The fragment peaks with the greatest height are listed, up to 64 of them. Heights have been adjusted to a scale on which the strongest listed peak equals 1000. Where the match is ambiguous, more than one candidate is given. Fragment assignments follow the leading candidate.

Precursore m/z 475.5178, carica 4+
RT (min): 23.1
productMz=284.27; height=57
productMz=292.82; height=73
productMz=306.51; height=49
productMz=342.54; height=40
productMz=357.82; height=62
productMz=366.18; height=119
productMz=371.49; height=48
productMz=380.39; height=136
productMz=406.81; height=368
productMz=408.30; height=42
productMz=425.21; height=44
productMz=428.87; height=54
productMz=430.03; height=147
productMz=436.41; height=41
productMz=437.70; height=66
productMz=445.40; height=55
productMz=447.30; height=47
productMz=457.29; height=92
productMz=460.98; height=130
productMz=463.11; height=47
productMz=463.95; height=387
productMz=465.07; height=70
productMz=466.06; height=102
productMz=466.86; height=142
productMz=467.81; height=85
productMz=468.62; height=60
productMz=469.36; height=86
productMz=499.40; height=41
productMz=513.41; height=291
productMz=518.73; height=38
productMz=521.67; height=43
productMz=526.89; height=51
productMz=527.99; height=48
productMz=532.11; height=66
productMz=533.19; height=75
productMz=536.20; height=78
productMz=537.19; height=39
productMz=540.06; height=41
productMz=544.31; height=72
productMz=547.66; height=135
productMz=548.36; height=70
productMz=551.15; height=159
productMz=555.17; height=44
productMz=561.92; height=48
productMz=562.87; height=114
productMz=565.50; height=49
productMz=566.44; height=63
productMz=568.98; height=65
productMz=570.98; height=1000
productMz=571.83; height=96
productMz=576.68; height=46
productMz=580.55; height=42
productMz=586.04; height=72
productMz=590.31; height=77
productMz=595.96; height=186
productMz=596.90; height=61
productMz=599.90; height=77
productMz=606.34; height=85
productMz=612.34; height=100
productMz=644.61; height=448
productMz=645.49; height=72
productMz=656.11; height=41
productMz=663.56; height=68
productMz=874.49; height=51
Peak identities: y7^2 406.81, y8^2 463.95, y9^2 513.41, y10^2 570.98, y11^2 644.61, y11^3 430.03, b4 499.40, b5 612.34, b6^2 380.39, b7 874.49
Hits:
1) LKEQLFDVNPRIPSSR (prob. 0.99)
Elemental formula: C84H139N25O25; Backbone bonds with an ion: 6 of 15; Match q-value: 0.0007; Taxon: Mesomycoplasma hyopneumoniae; Order not fixed by the main ion series: L1-Q4, P10-R16

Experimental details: The study's record names Mesomycoplasma hyopneumoniae J and Mesomycoplasma hyopneumoniae 7448. Proteins were cut into peptides with trypsin. Instrument and fragmentation method: LTQ Orbitrap Elite, CID. MS2 resolution: low (0.5 m/z tolerance).